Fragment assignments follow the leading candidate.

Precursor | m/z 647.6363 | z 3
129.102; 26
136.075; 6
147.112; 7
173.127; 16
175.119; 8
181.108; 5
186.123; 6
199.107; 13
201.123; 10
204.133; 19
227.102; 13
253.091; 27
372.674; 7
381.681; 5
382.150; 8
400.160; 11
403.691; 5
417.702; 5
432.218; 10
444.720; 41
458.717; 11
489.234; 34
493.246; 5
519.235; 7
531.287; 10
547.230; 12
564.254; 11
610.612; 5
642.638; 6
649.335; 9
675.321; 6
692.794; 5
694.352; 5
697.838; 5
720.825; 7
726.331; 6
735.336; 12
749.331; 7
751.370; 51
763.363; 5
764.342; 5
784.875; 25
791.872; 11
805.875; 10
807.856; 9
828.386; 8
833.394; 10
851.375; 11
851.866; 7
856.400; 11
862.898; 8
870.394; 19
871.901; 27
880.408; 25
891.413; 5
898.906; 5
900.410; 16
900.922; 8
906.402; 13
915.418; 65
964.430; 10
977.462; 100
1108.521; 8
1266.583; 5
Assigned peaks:
175.119,y1
432.218,y3
531.287,y4
694.352,y5
751.370,y6
880.408,y7
977.462,y8
489.234,y8++
1108.521,y9
1266.583,y11
697.838,y12++
253.091,b2
400.160,b3
547.230,b4
675.321,b5
381.681,b6++
833.394,b7
964.430,b8
382.150,b3-H2O
372.674,b6-H2O++
519.235,a4
199.107,internal PE-CO
227.102,internal PE
136.075,imm. Y
Ranked matches:
#1 HDFFKSAMPEGYVQER: confident, 99%
Formula: C87H125N23O26S; Calculated monoisotopic mass: 1939.8887 Da; Precursor error: -0.8 ppm; Share of listed intensity explained: 45%; Bonds covered: 13 of 15; Termini: one end was not made by the enzyme; Residues the ladder does not order: H1-D2, Q14-E15

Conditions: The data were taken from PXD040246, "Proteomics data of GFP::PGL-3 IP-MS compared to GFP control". The origin of the sample is Caenorhabditis elegans. Digestion of the proteins employed trypsin. The instrument was Orbitrap Exploris 480, and the fragmentation method was HCD.